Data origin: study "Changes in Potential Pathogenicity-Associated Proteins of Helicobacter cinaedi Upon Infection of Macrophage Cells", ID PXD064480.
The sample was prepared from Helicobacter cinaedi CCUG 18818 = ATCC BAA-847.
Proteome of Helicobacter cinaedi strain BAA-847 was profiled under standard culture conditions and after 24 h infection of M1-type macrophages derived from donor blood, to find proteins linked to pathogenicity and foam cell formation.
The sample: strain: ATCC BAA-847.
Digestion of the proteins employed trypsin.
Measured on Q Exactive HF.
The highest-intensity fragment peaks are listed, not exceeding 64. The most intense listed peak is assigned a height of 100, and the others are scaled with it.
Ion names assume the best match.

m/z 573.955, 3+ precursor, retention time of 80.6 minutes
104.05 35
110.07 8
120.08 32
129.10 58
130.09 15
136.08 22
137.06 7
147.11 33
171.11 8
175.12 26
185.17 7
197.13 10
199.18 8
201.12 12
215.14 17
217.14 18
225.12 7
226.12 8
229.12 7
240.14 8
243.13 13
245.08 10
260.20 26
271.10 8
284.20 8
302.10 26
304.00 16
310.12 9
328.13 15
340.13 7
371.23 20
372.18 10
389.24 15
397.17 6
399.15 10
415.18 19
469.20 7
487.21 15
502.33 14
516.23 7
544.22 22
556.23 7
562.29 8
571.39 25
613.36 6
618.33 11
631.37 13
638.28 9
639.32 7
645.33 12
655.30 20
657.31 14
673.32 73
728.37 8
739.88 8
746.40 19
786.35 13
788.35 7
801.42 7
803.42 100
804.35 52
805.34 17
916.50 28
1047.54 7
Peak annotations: y7 803.42; b6 673.32; y1-H2O 129.10; b7 804.35; imm M 104.05; y1 147.11; y8 916.50; internal GDE 302.10; y2 260.20; b6-H2O 655.30; y3-H2O 371.23; y6 746.40; internal IGDE 415.18; internal EI-CO 215.14; y3 389.24; y1-NH3 130.09; b4 487.21; y4 502.33; b12-H2O++ 657.31; internal EI 243.13; y5 631.37; b7-H2O 786.35; b3 372.18; internal DE 245.08; b2-NH3 240.14; internal IG 171.11; b4-H2O 469.20; y9 1047.54; internal EI-H2O 225.12; y5-H2O 613.36
Top candidate: KQDDSVMIGDEIEIK
Reliability: confident, 99%
Modifications: none
Intensity explained: 64%
Bonds covered: 11 of 14
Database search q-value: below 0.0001
Protein: Translational regulator CsrA (csrA, A0AAI8MMP2)
Location: 7-21
Protein's organism: Helicobacter cinaedi
Stretches of unproven order: K1-D3, S5-V6